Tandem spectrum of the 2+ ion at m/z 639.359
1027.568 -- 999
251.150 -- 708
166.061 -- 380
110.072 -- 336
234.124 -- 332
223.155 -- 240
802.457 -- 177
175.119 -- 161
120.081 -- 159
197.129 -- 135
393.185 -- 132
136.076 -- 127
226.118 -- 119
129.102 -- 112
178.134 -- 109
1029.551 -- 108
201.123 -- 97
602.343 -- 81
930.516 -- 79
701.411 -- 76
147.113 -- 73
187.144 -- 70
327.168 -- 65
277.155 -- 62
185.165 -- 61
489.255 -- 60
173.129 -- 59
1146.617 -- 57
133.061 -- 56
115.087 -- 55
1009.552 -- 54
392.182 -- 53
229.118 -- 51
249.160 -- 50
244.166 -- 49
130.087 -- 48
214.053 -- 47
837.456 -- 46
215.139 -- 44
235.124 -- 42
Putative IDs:
* LHPQTVIAGWR, probability 99%
Formula: C59H92N18O14 | Share of listed intensity explained: 58% | Bonds covered: 7 of 10 | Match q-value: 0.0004 | Protein match: T-complex protein 1 subunit beta (LOC118263692, A0A9R0CWS6) | Protein's organism: Spodoptera frugiperda
Peak annotations:
175.119,y1+
489.255,y4+
602.343,y5+
701.411,y6+
802.457,y7+
930.516,y8+
1027.568,y9+
251.150,b2+
1009.552,y9-H2O+
1146.617,y10-H2O+
223.155,a2+
173.129,int TV-CO
201.123,int TV
226.118,int PQ
327.168,int PQT
110.072,Imm-H

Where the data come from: The study's record names Spodoptera frugiperda and Trichoplusia ni. Conditions of this sample: strain: Sf21; material: cells; extract: tryptic peptides, high pH reversed-phase prefractionated; method: MaxQuant Andromeda peak list, HCD FTMS. The enzyme used for digestion was trypsin. Fragment peaks have been charge-reduced to 1+ wherever their charge could be determined.